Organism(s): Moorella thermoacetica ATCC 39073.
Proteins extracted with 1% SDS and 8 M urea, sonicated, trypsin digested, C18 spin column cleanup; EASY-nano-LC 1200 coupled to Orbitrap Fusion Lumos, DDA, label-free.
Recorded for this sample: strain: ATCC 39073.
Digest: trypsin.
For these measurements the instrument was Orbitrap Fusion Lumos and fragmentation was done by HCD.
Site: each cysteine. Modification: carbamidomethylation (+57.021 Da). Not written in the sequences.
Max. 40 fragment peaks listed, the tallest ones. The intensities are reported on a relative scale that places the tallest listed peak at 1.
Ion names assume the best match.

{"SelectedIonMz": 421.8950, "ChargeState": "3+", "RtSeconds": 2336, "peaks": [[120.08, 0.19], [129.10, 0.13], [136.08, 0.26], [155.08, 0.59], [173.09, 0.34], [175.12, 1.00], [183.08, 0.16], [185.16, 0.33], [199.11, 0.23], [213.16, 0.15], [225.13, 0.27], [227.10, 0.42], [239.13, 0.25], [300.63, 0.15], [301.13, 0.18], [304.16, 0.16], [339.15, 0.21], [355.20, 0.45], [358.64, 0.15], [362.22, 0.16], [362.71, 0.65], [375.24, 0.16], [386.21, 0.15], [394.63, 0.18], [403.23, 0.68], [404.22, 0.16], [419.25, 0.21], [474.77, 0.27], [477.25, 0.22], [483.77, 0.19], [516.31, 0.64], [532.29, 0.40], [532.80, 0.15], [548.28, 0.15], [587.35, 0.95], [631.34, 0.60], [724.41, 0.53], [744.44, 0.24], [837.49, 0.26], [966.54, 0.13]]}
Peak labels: 175.12 y1+ +R | 304.16 y2+ +E | 403.23 y3+ +V | 516.31 y4+ +L | 587.35 y5+ +A | 724.41 y6+ +H | 362.71 y6++ | 837.49 y7+ +L | 419.25 y7++ | 966.54 y8+ +E | 483.77 y8++ | 355.20 y9+++ +P | 386.21 y3-NH3+ | 474.77 y8-H2O++ | 183.08 b2-H2O+ | 173.09 a2+ | 185.16 int LV-CO | 199.11 int PE-CO | 213.16 int LV | 227.10 int PE | 477.25 int PELH | 548.28 int PELHA
Leading candidate: EAPELHALVER
ID confidence: 0.99
Close rivals: none found
Calculated mass: 1262.6619 Da | Error: +1.0 ppm | Backbone bonds with an ion: 9 of 10 | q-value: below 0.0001 | Measured neutral mass: 1262.663 Da | Order not fixed by the main ion series: E1-A2